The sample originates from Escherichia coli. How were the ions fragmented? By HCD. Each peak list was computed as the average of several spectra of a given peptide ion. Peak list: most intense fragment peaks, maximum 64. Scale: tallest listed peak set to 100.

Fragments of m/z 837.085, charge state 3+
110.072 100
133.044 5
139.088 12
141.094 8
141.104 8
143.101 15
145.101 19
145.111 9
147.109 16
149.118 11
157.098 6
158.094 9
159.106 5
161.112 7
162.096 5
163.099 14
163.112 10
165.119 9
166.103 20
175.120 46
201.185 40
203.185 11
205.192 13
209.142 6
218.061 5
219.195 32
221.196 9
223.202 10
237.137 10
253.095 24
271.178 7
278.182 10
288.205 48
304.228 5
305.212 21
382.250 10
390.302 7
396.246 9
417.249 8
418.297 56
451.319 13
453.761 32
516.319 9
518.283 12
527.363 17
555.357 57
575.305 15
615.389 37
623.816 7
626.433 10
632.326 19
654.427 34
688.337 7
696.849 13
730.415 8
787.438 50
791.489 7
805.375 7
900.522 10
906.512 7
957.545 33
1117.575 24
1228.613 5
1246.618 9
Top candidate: (itraq8)-LHVHDENNEC(cam)GIGDVVEIR
Confidence in the match: very high
PTMs: an iTRAQ 8-plex tag on the N-terminus and carbamidomethylation on C10
Chemical formula: C98[13C]7H169N32[15N]O36S
Calculated monoisotopic mass: 2508.2334 Da
Bonds covered: 18 of 18
Source protein: Small ribosomal subunit protein uS17 (rpsQ, P0AG63)
Residues: 44-62
Organism: Escherichia coli
Marked peaks:
immonium H	110.072
immonium C(cam)	133.044
y1-17	158.094
y1	175.120
int(HV-28)	209.142
int(C(cam)G)	218.061
int(HV)	237.137
int(HD)	253.095
y2-17	271.178
b2(2+)	278.182
y2	288.205
whole tag	305.212
a1	390.302
b4(2+)	396.246
y3	417.249
b1	418.297
b5(2+)	453.761
y4	516.319
b6(2+)	518.283
a2	527.363
b2	555.357
b7(2+)	575.305
y5	615.389
y11(2+)	623.816
a3	626.433
b8(2+)	632.326
b3	654.427
b9-17(2+)	688.337
b9(2+)	696.849
y6	730.415
y7	787.438
b4	791.489
b11(2+)	805.375
y8	900.522
b5	906.512
y9	957.545
y10	1117.575
y11-18	1228.613
y11	1246.618